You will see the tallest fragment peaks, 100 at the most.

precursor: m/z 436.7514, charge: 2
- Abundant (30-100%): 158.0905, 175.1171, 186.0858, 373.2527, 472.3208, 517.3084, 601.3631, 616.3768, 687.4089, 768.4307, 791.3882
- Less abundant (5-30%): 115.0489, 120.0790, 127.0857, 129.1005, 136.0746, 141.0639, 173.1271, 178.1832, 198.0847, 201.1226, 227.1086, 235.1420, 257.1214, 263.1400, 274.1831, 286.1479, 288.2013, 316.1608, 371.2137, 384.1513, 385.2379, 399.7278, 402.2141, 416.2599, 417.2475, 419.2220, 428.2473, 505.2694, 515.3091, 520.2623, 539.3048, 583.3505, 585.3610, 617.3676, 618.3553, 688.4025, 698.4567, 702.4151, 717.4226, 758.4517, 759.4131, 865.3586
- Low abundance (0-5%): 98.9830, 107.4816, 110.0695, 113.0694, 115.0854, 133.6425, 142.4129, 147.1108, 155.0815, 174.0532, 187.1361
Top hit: NAAVTIQR (confident, 99%)
Monoisotopic mass: 871.4876 Da; Precursor error: +0.8 ppm; Share of listed intensity explained: 38%; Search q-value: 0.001; Precursor neutral mass: 871.488 Da; Residues the ladder does not order: I6-Q7
Matched peaks:
158.0905	a2+
175.1171	y1+
186.0858	b2+
257.1214	b3+
286.1479	y2-NH3+
371.2137	y7-NH3++
416.2599	y3+
517.3084	y4+
616.3768	y5+
687.4089	y6+
758.4517	y7+

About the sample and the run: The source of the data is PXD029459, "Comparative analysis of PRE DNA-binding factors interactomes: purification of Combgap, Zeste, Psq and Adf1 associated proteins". The origin of the sample is Drosophila melanogaster. Experimental condition: strain: S2 cells; material: nuclear extract; extract: immunoprecipitation eluate. The peptides come from proteins digested with trypsin. MS instrument: Orbitrap Fusion Lumos.